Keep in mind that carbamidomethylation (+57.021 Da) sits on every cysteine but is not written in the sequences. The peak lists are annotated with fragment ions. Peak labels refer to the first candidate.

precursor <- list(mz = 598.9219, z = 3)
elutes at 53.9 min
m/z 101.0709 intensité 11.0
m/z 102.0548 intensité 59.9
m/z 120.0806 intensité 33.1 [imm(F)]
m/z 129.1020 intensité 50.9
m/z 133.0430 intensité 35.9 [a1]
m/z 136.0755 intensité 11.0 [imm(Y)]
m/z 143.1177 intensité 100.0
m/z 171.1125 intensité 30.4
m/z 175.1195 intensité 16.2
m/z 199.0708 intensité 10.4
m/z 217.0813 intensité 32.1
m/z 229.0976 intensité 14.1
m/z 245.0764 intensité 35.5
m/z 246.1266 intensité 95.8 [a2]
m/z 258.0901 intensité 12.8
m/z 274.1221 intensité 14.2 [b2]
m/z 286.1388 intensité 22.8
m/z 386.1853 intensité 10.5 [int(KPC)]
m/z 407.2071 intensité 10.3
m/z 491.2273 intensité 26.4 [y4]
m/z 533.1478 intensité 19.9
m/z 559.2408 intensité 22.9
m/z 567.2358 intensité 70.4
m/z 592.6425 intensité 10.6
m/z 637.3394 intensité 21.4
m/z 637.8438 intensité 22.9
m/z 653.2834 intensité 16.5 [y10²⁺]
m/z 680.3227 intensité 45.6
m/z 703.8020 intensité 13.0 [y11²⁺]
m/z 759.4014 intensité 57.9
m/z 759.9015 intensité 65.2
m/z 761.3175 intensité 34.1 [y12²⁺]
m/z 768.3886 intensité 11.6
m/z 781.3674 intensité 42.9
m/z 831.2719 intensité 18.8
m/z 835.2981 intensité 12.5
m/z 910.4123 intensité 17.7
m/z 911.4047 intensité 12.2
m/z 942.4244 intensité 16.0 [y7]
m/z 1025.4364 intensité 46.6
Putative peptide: CLDTTDFCYKPCKS
Confidence: 0.90
Molecular formula: C75H115N19O26S3
Explained intensity: 25%
Order taken from the database: C1-L2, T5-F7, C8-K10, P11-S14

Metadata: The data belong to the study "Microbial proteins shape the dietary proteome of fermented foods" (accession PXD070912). Bead-beating lysis in 5% SDS, S-Trap digestion with trypsin, 1 µg peptides on 75 cm PepMap C18 nanoLC, 140 min gradient, Orbitrap Exploris 480 DDA top-15. Conditions of this sample: material: tempeh; extract: SDS lysate, S-Trap tryptic peptides. Proteolysis: trypsin. Acquisition details: instrument Orbitrap Exploris 480, fragmentation HCD.